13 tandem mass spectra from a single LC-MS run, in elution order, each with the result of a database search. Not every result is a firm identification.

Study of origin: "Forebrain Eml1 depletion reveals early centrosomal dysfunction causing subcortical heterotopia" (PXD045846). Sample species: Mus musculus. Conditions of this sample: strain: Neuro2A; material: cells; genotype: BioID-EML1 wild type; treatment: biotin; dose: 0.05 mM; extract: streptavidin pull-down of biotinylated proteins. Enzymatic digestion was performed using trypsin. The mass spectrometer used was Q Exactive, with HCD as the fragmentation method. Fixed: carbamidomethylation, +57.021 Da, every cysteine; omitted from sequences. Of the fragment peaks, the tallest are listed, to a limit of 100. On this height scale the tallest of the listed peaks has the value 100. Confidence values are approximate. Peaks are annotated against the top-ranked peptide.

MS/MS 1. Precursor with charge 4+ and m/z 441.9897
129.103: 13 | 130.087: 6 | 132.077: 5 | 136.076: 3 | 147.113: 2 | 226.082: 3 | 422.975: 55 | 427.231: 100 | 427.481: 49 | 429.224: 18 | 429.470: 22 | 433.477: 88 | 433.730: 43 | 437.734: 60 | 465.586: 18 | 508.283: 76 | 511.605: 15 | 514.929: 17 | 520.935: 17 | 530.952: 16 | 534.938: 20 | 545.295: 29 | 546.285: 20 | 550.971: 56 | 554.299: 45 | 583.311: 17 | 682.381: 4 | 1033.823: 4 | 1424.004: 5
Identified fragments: nothing assigned
Proposed peptide: unidentified
Precursor neutral mass: 1763.930 Da

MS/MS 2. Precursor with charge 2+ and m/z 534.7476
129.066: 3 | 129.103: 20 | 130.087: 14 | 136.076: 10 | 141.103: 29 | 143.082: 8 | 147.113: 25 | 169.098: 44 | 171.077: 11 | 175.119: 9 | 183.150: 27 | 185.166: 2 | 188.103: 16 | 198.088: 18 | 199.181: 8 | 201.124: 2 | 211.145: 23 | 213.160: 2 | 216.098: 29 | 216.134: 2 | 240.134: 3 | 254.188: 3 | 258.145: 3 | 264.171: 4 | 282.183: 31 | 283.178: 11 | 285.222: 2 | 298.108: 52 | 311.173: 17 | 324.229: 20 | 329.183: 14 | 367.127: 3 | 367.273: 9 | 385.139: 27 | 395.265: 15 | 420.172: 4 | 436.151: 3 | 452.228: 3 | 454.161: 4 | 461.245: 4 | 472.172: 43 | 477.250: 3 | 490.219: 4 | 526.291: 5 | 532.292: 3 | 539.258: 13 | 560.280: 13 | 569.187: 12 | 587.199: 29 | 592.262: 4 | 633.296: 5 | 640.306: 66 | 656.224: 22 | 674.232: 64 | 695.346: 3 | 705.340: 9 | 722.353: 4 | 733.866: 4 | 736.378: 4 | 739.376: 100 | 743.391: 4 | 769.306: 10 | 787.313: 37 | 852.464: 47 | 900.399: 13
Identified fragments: nothing assigned
Proposed peptide: unknown
Precursor neutral mass: 1067.481 Da
Part of the spectrum fits: NTIVTSYNR (2+, m/z 534.28): 175.12 [y1] | 216.10 [b2] | 329.18 [b3] | 452.23 [y3] | 539.26 [y4] | 640.31 [y5] | 739.38 [y6]

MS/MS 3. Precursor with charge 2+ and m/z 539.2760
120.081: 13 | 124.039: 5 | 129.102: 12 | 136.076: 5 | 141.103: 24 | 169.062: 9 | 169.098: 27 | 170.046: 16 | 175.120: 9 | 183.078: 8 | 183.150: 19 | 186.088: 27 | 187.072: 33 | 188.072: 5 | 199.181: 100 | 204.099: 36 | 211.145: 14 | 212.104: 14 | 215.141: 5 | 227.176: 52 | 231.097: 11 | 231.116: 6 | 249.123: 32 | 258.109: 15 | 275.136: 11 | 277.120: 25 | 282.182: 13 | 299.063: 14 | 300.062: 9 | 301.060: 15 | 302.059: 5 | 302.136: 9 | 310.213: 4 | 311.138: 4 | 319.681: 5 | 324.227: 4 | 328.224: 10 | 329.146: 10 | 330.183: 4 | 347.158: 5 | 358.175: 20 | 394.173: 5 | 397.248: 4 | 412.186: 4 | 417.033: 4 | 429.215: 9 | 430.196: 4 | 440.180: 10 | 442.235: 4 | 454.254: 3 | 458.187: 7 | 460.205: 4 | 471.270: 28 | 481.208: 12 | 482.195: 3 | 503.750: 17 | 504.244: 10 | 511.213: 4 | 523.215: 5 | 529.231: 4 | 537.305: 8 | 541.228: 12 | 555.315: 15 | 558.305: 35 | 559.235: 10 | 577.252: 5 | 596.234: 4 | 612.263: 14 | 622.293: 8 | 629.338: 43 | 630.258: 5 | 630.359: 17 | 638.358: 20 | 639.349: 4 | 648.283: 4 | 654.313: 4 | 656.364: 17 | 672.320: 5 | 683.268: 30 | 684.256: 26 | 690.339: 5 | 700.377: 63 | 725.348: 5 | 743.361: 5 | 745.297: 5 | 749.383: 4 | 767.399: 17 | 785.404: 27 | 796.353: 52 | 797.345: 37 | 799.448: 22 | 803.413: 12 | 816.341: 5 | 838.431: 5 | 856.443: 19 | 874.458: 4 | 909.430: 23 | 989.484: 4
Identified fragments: nothing assigned
Proposed peptide: unknown
Precursor neutral mass: 1076.537 Da

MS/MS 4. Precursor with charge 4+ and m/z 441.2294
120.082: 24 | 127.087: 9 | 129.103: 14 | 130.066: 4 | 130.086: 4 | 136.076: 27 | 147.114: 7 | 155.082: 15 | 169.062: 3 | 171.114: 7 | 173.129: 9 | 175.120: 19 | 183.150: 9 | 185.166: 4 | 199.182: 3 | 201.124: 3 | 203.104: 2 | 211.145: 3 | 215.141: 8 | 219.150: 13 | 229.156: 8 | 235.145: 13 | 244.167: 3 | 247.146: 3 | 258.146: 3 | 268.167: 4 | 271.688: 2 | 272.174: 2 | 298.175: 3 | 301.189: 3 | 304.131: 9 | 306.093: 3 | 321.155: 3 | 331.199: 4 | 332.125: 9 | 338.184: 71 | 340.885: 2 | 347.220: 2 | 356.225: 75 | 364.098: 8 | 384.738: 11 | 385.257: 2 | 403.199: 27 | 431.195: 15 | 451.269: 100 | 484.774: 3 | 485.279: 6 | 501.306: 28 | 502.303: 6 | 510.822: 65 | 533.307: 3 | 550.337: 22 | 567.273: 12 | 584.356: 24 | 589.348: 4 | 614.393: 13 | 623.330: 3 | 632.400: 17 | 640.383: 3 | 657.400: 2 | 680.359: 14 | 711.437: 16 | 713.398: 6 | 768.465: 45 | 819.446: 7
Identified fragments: nothing assigned
Proposed peptide: unassigned
Precursor neutral mass: 1760.888 Da

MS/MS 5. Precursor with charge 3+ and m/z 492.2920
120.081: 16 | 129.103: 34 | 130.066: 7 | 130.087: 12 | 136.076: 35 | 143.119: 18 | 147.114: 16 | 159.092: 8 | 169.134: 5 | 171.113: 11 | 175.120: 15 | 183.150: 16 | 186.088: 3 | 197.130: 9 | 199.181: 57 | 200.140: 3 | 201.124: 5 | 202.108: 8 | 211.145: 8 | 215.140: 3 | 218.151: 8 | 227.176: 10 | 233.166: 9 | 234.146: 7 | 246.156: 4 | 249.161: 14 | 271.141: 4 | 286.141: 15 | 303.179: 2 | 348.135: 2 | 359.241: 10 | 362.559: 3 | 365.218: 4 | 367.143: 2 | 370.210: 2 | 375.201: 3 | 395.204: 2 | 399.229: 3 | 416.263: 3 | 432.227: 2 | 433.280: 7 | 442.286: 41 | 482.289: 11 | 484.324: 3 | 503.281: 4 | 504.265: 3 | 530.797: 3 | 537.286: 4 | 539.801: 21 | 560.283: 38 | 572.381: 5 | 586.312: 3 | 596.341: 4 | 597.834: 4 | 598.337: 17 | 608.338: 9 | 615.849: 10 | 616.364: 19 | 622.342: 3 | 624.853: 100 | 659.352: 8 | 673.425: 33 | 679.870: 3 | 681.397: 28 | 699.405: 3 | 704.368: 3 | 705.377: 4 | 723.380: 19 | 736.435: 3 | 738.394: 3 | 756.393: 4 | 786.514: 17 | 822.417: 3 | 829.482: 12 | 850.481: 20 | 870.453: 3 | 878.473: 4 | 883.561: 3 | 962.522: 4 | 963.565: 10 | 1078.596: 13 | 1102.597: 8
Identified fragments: 147.11 [y1] | 218.15 [y2] | 365.22 [y3] | 608.34 [y5] | 736.44 [y6] | 850.48 [y7] | 963.57 [y8] | 482.29 [y8^2+] | 1078.60 [y9] | 539.80 [y9^2+] | 596.34 [y10^2+] | 624.85 [y11^2+] | 681.40 [y12^2+] | 227.18 [b2] | 129.10 [y1-H2O] | 130.09 [y1-NH3] | 200.14 [y2-H2O] | 201.12 [y2-NH3] | 530.80 [y9-H2O^2+] | 615.85 [y11-H2O^2+] | 199.18 [a2] | 286.14 [int(GID)] | 120.08 [Imm-F]
Proposed peptide: IIGIDINKDKFAK
ID confidence: 95%
Calculated monoisotopic mass: 1473.8555 Da; Share of listed intensity explained: 45%; Precursor neutral mass: 1473.854 Da

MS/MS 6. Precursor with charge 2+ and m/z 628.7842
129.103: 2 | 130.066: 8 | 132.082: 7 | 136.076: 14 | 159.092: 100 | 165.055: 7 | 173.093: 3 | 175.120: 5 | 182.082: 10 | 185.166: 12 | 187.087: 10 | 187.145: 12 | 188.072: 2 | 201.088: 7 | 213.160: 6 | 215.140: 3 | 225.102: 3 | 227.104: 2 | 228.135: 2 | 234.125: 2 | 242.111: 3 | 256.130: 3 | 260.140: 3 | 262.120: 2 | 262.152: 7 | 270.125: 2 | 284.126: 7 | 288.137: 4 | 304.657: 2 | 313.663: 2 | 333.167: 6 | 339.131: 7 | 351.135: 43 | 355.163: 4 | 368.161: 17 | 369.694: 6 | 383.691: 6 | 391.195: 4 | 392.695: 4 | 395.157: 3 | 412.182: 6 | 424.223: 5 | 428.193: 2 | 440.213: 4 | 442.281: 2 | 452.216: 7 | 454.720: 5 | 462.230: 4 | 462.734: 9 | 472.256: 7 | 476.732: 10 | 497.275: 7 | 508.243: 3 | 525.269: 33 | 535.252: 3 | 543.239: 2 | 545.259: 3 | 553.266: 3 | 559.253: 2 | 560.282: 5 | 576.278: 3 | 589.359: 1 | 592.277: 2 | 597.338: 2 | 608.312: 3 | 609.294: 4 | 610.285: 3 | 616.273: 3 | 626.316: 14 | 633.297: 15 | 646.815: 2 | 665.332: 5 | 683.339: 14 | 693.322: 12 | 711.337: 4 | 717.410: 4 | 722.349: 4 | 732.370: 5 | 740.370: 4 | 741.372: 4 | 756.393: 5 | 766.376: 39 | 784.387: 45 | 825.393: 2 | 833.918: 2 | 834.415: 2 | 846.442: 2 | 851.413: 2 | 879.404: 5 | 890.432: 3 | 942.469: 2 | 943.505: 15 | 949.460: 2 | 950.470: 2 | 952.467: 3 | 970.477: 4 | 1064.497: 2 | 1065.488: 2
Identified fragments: nothing assigned
Proposed peptide: not identified
Precursor neutral mass: 1255.554 Da

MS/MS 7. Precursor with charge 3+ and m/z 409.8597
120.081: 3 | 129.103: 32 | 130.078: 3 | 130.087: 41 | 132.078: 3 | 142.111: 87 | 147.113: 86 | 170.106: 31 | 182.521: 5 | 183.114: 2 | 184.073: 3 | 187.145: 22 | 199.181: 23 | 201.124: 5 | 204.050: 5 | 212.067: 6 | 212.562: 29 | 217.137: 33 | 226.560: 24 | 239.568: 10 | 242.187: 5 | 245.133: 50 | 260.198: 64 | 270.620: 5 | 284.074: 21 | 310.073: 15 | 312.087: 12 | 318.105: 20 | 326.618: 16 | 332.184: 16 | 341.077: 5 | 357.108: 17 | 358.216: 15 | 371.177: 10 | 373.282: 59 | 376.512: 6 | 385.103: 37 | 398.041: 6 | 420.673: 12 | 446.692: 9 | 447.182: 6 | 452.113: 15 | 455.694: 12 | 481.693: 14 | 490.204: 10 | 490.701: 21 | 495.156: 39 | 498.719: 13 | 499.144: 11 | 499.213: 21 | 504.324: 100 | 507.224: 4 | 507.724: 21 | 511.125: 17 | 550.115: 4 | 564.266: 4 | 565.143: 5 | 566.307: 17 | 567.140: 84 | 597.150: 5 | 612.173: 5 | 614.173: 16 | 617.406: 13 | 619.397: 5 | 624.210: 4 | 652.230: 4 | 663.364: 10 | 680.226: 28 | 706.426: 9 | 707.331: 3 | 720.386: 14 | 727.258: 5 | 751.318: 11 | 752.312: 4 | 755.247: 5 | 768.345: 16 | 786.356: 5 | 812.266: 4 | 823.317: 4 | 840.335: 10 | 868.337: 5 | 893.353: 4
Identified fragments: nothing assigned
Proposed peptide: no reliable match
Precursor neutral mass: 1226.557 Da

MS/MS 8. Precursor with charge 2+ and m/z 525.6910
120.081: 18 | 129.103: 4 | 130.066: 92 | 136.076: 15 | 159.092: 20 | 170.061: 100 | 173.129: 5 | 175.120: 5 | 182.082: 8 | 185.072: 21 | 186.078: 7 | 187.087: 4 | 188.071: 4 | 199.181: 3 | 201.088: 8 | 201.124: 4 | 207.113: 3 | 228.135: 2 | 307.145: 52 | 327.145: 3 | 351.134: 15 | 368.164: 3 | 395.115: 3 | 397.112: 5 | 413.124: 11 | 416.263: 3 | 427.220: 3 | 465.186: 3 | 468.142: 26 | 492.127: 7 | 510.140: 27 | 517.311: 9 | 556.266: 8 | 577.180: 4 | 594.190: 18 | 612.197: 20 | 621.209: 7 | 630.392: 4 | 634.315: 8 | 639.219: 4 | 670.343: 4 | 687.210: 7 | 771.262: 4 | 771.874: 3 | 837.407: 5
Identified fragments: nothing assigned
Proposed peptide: no peptide assigned
Precursor neutral mass: 1049.367 Da

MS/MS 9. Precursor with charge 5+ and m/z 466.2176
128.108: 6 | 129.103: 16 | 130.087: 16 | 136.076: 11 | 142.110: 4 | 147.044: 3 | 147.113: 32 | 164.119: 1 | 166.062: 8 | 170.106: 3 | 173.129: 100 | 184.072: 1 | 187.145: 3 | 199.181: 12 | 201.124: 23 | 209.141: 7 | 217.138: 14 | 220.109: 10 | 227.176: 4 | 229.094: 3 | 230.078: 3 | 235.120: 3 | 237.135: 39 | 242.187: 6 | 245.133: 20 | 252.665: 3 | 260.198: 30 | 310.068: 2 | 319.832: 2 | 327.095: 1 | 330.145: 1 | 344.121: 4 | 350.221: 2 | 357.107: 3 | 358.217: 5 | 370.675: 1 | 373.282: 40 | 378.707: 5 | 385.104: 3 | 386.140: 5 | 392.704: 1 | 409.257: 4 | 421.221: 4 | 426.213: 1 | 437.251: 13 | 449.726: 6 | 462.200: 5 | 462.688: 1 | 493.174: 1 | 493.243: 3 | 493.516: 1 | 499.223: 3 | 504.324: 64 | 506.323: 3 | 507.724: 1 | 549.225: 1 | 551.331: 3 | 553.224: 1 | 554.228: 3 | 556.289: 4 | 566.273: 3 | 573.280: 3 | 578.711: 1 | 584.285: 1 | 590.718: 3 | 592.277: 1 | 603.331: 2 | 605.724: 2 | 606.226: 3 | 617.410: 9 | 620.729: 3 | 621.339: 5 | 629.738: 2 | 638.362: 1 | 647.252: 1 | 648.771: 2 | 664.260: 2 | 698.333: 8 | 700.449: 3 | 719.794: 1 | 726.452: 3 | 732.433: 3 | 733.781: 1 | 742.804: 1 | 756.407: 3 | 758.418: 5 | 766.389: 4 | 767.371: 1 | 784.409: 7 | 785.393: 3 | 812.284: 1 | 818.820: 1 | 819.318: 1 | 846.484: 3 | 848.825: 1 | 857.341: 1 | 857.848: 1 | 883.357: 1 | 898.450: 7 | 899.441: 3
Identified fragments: nothing assigned
Proposed peptide: unknown
Precursor neutral mass: 2326.052 Da

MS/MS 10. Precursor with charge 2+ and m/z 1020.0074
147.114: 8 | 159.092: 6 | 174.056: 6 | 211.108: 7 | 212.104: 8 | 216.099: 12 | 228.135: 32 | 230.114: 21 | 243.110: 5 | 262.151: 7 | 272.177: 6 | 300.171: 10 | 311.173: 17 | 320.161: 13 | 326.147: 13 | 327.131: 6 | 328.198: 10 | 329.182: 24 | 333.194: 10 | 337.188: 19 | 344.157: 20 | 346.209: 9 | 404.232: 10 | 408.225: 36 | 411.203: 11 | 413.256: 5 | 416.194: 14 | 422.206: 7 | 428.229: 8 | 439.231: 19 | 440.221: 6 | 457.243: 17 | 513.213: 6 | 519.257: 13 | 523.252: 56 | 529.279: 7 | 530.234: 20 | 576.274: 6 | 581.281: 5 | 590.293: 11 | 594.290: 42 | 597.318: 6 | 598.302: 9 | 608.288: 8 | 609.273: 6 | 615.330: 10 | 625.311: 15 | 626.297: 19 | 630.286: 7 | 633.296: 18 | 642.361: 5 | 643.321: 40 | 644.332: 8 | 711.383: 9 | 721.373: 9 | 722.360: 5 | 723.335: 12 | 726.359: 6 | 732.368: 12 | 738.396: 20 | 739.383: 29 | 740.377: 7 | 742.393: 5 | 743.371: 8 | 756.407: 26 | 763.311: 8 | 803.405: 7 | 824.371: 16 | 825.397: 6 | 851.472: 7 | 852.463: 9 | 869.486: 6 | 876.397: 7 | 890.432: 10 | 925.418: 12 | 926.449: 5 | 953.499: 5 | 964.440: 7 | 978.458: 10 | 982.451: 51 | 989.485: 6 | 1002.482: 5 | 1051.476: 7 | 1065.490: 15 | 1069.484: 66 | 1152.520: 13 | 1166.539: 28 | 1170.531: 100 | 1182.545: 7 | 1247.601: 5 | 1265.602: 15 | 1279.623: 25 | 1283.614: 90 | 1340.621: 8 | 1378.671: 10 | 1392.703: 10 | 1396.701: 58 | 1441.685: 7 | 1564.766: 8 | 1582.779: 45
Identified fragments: nothing assigned
Proposed peptide: no peptide assigned
Precursor neutral mass: 2038.000 Da

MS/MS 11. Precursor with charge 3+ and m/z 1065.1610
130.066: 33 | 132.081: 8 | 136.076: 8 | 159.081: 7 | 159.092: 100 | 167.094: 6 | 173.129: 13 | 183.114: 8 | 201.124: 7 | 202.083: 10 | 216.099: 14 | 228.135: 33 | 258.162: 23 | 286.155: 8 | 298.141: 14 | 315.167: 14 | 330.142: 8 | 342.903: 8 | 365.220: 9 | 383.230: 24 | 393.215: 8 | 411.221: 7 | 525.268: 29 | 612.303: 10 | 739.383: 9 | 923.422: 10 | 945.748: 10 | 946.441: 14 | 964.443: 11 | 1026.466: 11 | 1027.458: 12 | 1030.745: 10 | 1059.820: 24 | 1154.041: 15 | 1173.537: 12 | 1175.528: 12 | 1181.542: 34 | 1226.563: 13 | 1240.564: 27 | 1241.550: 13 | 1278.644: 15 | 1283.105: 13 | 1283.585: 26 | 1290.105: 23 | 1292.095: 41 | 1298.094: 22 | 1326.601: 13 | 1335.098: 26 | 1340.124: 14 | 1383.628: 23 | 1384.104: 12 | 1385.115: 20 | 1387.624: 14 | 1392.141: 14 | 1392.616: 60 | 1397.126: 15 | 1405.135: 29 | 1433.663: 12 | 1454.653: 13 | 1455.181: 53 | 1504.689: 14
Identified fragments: nothing assigned
Proposed peptide: none found
Precursor neutral mass: 3192.461 Da

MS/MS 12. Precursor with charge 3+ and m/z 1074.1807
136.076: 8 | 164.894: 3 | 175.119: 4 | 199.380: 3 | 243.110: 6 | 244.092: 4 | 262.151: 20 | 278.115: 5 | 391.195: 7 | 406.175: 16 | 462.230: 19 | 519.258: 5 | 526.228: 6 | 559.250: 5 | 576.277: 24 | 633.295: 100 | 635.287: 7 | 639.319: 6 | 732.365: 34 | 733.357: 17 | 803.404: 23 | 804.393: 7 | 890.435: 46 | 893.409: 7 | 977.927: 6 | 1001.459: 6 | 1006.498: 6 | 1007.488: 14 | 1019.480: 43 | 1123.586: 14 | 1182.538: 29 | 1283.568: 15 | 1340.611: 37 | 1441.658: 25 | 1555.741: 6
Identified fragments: nothing assigned
Proposed peptide: not identified
Precursor neutral mass: 3219.520 Da

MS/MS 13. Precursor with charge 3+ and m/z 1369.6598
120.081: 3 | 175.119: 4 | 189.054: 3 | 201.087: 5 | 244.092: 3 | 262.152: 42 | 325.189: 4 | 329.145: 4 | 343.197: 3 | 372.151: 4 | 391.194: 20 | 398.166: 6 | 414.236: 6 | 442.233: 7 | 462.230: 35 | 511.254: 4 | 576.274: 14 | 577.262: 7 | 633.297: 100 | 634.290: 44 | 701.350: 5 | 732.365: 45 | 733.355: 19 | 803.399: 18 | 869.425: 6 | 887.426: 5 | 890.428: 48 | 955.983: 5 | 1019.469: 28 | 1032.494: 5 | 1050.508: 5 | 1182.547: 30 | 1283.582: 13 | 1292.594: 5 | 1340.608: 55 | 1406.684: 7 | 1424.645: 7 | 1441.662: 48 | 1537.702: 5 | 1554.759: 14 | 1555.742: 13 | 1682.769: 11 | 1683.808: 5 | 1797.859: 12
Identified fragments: nothing assigned
Proposed peptide: no peptide assigned
Precursor neutral mass: 4105.958 Da